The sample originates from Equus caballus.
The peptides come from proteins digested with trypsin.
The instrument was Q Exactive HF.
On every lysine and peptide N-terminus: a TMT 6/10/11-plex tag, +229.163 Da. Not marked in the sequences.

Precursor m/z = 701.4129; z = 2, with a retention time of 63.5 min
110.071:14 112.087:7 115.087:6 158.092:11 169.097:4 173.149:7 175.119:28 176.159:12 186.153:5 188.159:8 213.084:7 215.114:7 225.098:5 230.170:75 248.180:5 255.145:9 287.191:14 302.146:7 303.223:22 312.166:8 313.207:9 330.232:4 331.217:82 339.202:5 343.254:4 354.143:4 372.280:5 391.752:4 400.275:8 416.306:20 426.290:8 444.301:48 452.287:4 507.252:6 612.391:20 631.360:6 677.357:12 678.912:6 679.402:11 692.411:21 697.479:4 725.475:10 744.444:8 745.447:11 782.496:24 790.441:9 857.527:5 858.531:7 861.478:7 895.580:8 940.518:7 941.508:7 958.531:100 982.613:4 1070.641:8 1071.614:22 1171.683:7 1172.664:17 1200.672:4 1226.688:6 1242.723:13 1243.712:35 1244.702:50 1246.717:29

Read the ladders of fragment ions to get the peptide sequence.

Since the precursor at m/z 701.4129 has charge 2+, its neutral mass is 1400.811 Da.

y ladder from the C-terminus, baseline water + proton = 19.018:
y1 175.119: +156.101 = R
y 507.252: +332.133 = a stretch of undetermined residues
y 677.357: +170.105 = a mass that would fit A + V, or G + L/I
y 790.441: +113.084 = L/I
y 861.478: +71.037 = A
y 958.531: +97.053 = P
y 1071.614: +113.083 = L/I
Remaining mass between the last y ion and MH+: 330.20 = T with the terminal +229.16

From the N-terminus, the b series, with one proton (1.007) as its origin:
b1 331.217: +330.210 = T with the terminal +229.16
b2 444.301: +113.084 = L/I
b4 612.391: +168.090 = a mass that would fit A + P
b5 725.475: +113.084 = L/I
b6 782.496: +57.021 = G
b7 895.580: +113.084 = L/I
b8 982.613: +87.033 = S

The complement of y 175.119 lies 245.09 from b 982.613: a mass that would fit M + N

What the steps support is TLPALGLS<gap 245.09>R; they leave the rest open. Leu and Ile weigh the same, so both are written L.

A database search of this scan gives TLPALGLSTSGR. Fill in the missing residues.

245.09: TSG, 245.101 by calculation
Peptide mass: 1400.819 Da (calculated).

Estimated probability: 99%
Ions assigned: y1 +R (175.12); y5 (507.25); y7 +GL (677.36); y8 +L (790.44); y9 +A (861.48); y10 +P (958.53); y11 +L (1071.61); b1 +T (331.22); b2 +L (444.30); b4 +PA (612.39); b5 +L (725.48); b6 +G (782.50); b7 +L (895.58); b8 +S (982.61); y1-17 (158.09); y2-17 (215.11); y3-17 (302.15); y10-18 (940.52); y10-17 (941.51); b2-18 (426.29); a1 (303.22); a2 (416.31); a5 (697.48); precursor-18(2+) (692.41); int. PA (169.10); int. PALG (339.20); int. PALGL (452.29); imm(R-17) (112.09); tag ion (230.17)